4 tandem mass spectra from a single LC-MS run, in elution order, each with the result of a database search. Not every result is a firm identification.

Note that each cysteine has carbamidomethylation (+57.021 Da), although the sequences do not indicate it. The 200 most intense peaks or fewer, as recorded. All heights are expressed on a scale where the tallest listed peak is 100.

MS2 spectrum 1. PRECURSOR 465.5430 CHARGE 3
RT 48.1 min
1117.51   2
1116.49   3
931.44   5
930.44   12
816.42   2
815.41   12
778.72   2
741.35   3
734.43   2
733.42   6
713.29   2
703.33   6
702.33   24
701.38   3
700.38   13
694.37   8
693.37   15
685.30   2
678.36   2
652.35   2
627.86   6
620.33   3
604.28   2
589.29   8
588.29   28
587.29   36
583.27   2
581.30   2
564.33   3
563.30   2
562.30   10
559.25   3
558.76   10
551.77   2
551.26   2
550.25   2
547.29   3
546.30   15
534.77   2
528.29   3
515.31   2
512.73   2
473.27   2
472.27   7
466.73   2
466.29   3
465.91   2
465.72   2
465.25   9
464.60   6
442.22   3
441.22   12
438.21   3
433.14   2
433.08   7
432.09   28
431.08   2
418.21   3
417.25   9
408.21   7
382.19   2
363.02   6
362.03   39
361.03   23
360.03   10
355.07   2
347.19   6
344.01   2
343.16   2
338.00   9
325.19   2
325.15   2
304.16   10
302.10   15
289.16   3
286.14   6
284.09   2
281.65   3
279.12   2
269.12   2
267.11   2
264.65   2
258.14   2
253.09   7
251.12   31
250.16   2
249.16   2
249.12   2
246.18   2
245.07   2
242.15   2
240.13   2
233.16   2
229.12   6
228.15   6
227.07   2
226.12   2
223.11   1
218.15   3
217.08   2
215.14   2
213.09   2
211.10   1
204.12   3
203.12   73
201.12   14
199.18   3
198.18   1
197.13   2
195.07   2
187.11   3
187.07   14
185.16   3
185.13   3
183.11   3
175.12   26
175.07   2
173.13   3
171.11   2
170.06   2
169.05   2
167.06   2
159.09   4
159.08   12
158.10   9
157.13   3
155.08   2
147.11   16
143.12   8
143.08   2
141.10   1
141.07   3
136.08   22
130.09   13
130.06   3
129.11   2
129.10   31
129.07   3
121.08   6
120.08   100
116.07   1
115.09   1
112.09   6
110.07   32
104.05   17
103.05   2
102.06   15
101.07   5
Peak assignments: {"175.12": "y1", "304.16": "y2", "441.22": "y3", "702.33": "y5", "815.41": "y6", "408.21": "y6²⁺", "930.44": "y7", "1116.49": "y9", "558.76": "y9²⁺", "279.12": "b2", "158.10": "y1-NH3", "685.30": "y5-NH3", "343.16": "y5-NH3²⁺", "550.25": "y9-NH3²⁺", "251.12": "a2", "284.09": "internal GED-H2O", "302.10": "internal GED", "433.14": "internal MGED", "102.06": "Imm-E", "104.05": "Imm-M", "110.07": "Imm-H", "112.09": "Imm-R-NH3", "120.08": "Imm-F", "121.08": "Imm-F 13C", "442.22": "y3 13C", "703.33": "y5 13C", "816.42": "y6 13C", "931.44": "y7 13C"}
Candidate sequences: {"FMGEDLNFHER": "almost certain"}
Share of listed intensity explained: 34%; Bonds covered: 7 of 10; Protein match: RIB43A-like with coiled-coils protein 2 (RIBC2, Q9H4K1); Location: 146-156; Precursor neutral mass: 1393.607 Da; Order not shown by the fragments: F1-M2, G3-E4, N7-F8

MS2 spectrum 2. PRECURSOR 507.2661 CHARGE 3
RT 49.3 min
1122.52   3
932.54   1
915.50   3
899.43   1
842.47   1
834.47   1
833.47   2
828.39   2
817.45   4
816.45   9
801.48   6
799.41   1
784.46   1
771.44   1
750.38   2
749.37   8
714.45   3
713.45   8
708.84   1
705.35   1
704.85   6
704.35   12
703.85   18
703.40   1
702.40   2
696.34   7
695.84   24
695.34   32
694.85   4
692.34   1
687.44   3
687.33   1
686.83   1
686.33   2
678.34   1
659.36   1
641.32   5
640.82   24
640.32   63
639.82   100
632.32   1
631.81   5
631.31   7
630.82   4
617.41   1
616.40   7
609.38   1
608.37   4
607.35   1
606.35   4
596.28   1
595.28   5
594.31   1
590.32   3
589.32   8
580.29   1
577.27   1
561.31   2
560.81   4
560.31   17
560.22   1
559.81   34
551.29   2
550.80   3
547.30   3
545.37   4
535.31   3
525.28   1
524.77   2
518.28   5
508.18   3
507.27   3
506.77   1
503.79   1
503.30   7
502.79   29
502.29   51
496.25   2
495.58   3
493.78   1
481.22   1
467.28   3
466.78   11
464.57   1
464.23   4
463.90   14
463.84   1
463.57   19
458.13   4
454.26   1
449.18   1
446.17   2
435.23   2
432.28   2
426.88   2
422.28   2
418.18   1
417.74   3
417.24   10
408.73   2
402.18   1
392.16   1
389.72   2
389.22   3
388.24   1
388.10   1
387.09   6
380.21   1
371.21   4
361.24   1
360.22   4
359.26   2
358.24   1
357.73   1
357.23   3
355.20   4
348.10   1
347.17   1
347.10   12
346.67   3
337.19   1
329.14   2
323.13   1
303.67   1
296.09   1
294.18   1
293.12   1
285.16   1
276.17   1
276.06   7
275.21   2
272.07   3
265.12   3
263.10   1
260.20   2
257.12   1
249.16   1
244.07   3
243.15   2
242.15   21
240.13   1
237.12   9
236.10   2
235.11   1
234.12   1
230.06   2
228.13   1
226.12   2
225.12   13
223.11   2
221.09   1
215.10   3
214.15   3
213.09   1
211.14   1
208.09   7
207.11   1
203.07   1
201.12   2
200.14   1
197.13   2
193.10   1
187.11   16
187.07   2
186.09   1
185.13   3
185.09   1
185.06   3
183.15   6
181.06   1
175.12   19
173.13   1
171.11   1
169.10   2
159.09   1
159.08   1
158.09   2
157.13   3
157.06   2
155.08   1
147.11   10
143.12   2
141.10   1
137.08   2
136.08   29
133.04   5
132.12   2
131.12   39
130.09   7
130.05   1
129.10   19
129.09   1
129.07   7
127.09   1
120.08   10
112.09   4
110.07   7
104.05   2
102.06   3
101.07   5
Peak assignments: {"175.12": "y1", "388.24": "y3", "535.31": "y4", "606.35": "y5", "303.67": "y5²⁺", "360.22": "y6²⁺", "833.47": "y7", "417.24": "y7²⁺", "932.54": "y8", "466.78": "y8²⁺", "502.29": "y9²⁺", "559.81": "y10²⁺", "639.82": "y11²⁺", "426.88": "y11³⁺", "703.85": "y12²⁺", "242.15": "b2", "402.18": "b3", "158.09": "y1-NH3", "371.21": "y3-NH3", "518.28": "y4-NH3", "589.32": "y5-NH3", "702.40": "y6-NH3", "816.45": "y7-NH3", "408.73": "y7-NH3²⁺", "493.78": "y9-NH3²⁺", "550.80": "y10-H2O²⁺", "630.82": "y11-H2O²⁺", "631.31": "y11-NH3²⁺", "694.85": "y12-H2O²⁺", "695.34": "y12-NH3²⁺", "225.12": "b2-NH3", "214.15": "a2", "143.12": "internal AV-CO", "157.13": "internal LA-CO", "159.08": "internal DA-CO", "171.11": "internal AV", "185.13": "internal LA", "187.07": "internal DA", "200.14": "internal NL-CO", "228.13": "internal NL", "276.06": "internal CD", "285.16": "internal AVN", "347.10": "internal CDA", "389.22": "internal LAFG", "446.17": "internal CDAV", "101.07": "Imm-Q", "112.09": "Imm-R-NH3", "120.08": "Imm-F", "133.04": "Imm-C(cam)", "243.15": "b2 13C", "348.10": "internal CDA 13C", "417.74": "y7²⁺ 13C", "467.28": "y8²⁺ 13C", "502.79": "y9²⁺ 13C", "503.30": "y9²⁺ 13C2", "503.79": "y9²⁺ 13C3", "560.31": "y10²⁺ 13C", "560.81": "y10²⁺ 13C2", "561.31": "y10²⁺ 13C3", "590.32": "y5-NH3 13C", "607.35": "y5 13C", "631.81": "y11-NH3²⁺ 13C", "640.32": "y11²⁺ 13C", "640.82": "y11²⁺ 13C2", "641.32": "y11²⁺ 13C3", "695.84": "y12-NH3²⁺ 13C", "696.34": "y12-NH3²⁺ 13C2", "703.40": "y6-NH3 13C", "704.35": "y12²⁺ 13C", "704.85": "y12²⁺ 13C2", "705.35": "y12²⁺ 13C3", "817.45": "y7-NH3 13C", "834.47": "y7 13C"}
Candidate sequences: {"LQCDAVNLAFGRR": "almost certain"}
Share of listed intensity explained: 62%; Bonds covered: 11 of 12; Protein match: Tektin-4 (TEKT4, Q8WW24); Location: 283-295; Precursor neutral mass: 1518.776 Da; Order not shown by the fragments: G11-R12

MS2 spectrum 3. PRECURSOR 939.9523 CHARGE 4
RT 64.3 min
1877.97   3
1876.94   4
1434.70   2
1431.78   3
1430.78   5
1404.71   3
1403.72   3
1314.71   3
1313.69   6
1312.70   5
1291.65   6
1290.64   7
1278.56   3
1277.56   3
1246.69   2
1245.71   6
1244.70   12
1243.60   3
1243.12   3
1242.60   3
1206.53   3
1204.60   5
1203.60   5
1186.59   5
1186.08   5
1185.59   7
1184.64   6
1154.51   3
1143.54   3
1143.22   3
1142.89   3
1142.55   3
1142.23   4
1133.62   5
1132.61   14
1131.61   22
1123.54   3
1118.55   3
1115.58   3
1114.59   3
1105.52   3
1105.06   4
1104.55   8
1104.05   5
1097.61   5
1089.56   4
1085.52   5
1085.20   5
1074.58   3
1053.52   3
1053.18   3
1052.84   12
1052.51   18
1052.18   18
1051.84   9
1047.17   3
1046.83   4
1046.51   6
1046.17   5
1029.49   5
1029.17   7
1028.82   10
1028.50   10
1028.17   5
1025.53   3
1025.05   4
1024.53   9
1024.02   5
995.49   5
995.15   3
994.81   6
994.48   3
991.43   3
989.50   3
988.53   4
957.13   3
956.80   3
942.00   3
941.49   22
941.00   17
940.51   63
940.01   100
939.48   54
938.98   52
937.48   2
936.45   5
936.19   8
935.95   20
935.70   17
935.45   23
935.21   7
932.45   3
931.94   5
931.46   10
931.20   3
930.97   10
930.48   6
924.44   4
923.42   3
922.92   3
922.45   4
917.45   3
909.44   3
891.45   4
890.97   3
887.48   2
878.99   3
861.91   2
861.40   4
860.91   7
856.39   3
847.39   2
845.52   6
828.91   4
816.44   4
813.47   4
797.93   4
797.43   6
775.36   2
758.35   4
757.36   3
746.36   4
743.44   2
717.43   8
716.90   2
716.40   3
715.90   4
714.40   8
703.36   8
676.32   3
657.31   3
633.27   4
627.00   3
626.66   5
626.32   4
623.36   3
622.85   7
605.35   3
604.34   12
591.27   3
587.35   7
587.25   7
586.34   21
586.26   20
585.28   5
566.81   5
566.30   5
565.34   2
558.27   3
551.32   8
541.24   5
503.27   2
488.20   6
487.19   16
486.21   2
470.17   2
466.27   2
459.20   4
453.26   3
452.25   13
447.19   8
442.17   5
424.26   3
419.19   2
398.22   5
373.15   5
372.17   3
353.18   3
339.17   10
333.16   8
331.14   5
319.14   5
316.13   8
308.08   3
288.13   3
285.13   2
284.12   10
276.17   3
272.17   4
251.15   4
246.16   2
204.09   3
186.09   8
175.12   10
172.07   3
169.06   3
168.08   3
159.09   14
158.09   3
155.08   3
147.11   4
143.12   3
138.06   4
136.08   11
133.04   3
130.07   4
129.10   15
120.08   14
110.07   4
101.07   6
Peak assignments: {"175.12": "y1", "276.17": "y2", "604.34": "y5", "717.43": "y6", "845.52": "y7", "1074.58": "y9", "1131.61": "y10", "566.30": "y10²⁺", "1244.70": "y11", "622.85": "y11²⁺", "1430.78": "y12", "715.90": "y12²⁺", "797.43": "y13²⁺", "1876.94": "y16", "626.32": "y16³⁺", "1024.02": "y18²⁺", "1104.05": "y19²⁺", "1185.59": "y20²⁺", "1242.60": "y21²⁺", "169.06": "b2", "316.13": "b3", "373.15": "b4", "487.19": "b5", "586.26": "b6", "657.31": "b7", "758.35": "b8", "158.09": "y1-NH3", "586.34": "y5-H2O", "1114.59": "y10-NH3", "930.48": "y16-NH3²⁺", "1434.70": "y25-NH3²⁺", "470.17": "b5-NH3", "288.13": "a3", "459.20": "a5", "558.27": "a6", "935.45": "p-H2O⁴⁺", "935.70": "p-NH3⁴⁺", "155.08": "internal PG", "172.07": "internal GN", "284.12": "internal PGE", "319.14": "internal FGN", "331.14": "internal CGL", "447.19": "internal PGEY", "633.27": "internal PGEYW", "101.07": "Imm-Q", "120.08": "Imm-F", "133.04": "Imm-C(cam)", "136.08": "Imm-Y", "159.09": "Imm-W", "488.20": "b5 13C", "605.35": "y5 13C", "623.36": "y11²⁺ 13C", "626.66": "y16³⁺ 13C", "716.40": "y12²⁺ 13C", "797.93": "y13²⁺ 13C", "935.95": "p-NH3⁴⁺ 13C", "1024.53": "y18²⁺ 13C", "1104.55": "y19²⁺ 13C", "1132.61": "y10 13C", "1133.62": "y10 13C2", "1243.12": "y21²⁺ 13C", "1245.71": "y11 13C", "1431.78": "y12 13C"}
Candidate sequences: {"[Gln->pyro-Glu]-QGFGNVATNTDGKNYCGLPGEYWLGNDKISQLTR": "almost certain"}
Share of listed intensity explained: 33%; Bonds covered: 22 of 33; Protein match: Fibrinogen beta chain (FGB, P02675); Location: 301-334; Precursor neutral mass: 3755.780 Da; Order not shown by the fragments: Q1-G2, N9-K13, G17-L18, P19-E21, N26-D27, S30-L32

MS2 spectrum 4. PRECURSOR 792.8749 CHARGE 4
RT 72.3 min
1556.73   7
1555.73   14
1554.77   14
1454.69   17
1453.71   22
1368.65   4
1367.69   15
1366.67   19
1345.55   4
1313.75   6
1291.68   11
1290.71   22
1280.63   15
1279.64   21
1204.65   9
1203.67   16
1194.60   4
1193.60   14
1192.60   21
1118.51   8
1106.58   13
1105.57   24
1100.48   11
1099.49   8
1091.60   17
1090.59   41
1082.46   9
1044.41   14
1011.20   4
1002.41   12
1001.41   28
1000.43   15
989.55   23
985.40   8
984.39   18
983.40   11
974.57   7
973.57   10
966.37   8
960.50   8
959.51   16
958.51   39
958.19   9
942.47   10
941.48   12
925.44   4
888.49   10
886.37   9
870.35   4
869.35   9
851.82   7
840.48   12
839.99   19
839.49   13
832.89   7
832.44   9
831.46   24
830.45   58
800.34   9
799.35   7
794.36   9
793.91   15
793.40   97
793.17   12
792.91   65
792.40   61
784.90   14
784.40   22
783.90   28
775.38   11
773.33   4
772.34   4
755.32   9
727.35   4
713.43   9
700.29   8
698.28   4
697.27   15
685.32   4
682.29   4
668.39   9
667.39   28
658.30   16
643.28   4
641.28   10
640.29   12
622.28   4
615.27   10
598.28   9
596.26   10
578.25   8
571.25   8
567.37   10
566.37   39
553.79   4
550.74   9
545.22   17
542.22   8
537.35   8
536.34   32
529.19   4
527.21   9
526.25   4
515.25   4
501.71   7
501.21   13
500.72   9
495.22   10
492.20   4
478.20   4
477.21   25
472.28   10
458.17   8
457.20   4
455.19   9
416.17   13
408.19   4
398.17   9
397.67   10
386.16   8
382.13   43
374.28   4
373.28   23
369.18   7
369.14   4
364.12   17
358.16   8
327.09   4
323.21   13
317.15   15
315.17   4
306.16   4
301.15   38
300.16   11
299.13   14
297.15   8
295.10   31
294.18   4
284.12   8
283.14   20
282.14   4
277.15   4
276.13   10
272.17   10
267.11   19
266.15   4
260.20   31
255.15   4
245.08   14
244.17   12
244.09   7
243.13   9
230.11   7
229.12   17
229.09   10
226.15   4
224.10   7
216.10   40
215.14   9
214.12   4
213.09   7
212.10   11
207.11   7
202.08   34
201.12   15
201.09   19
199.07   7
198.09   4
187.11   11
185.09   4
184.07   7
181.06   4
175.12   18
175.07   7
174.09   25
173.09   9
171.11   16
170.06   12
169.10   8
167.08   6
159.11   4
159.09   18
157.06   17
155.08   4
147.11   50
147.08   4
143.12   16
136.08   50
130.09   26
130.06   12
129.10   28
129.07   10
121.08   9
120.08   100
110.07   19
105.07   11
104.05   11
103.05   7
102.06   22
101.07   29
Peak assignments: {"147.11": "y1", "260.20": "y2", "373.28": "y3", "536.34": "y4", "667.39": "y5", "830.45": "y6", "958.51": "y7", "1105.57": "y8", "1192.60": "y9", "1279.64": "y10", "1366.67": "y11", "1453.71": "y12", "727.35": "y12²⁺", "202.08": "b2", "301.15": "b3", "416.17": "b4", "545.22": "b5", "658.30": "b6", "772.34": "b7", "1001.41": "b9", "1100.48": "b10", "129.10": "y1-H2O", "130.09": "y1-NH3", "941.48": "y7-NH3", "1368.65": "y24-NH3²⁺", "184.07": "b2-H2O", "283.14": "b3-H2O", "284.12": "b3-NH3", "527.21": "b5-H2O", "640.29": "b6-H2O", "641.28": "b6-NH3", "755.32": "b7-NH3", "983.40": "b9-H2O", "984.39": "b9-NH3", "1082.46": "b10-H2O", "174.09": "a2", "143.12": "internal AV-CO", "147.08": "internal SS-CO", "157.06": "internal SS-H2O", "159.11": "internal SV-CO", "169.10": "internal SV-H2O", "171.11": "internal AV", "173.09": "internal EA-CO", "175.07": "internal SS", "187.11": "internal SV", "198.09": "internal SQ-H2O", "201.09": "internal EA", "201.12": "internal VE-CO", "212.10": "internal QT-H2O", "215.14": "internal EL-CO", "216.10": "internal SQ", "229.09": "internal NN", "229.12": "internal VE", "230.11": "internal QT", "243.13": "internal EL", "245.08": "internal DE", "276.13": "internal FQ", "277.15": "internal YL", "282.14": "internal VEA-H2O", "297.15": "internal VSQ-H2O", "299.13": "internal SQT-H2O", "300.16": "internal VEA", "315.17": "internal VSQ", "317.15": "internal SQT", "358.16": "internal DEL", "408.19": "internal MYL", "457.20": "internal LNNN[Deamidated]", "458.17": "internal YMY", "571.25": "internal YMYL", "101.07": "Imm-Q", "102.06": "Imm-E", "104.05": "Imm-M", "120.08": "Imm-F", "136.08": "Imm-Y", "121.08": "Imm-F 13C", "374.28": "y3 13C", "537.35": "y4 13C", "831.46": "y6 13C", "959.51": "y7 13C", "985.40": "b9-NH3 13C", "1002.41": "b9 13C", "1106.58": "y8 13C", "1193.60": "y9 13C", "1194.60": "y9 13C2"}
Candidate sequences: {"NSVDELNNN[Deamidated]VEAVSQTSSSSFQYMYLLK": "about even", "NSVDELNN[Deamidated]NVEAVSQTSSSSFQYMYLLK": "less likely", "NSVDELN[Deamidated]NNVEAVSQTSSSSFQYMYLLK": "less likely"}
The peaks do not settle the modification site.
Protein match: Fibrinogen beta chain (FGB, P02675); Location: 125-152; Precursor neutral mass: 3167.470 Da

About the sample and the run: Biological source: Homo sapiens. Recorded for this sample: material: ejaculated spermatozoa. Cleavage enzyme: trypsin. Acquired with HCD fragmentation.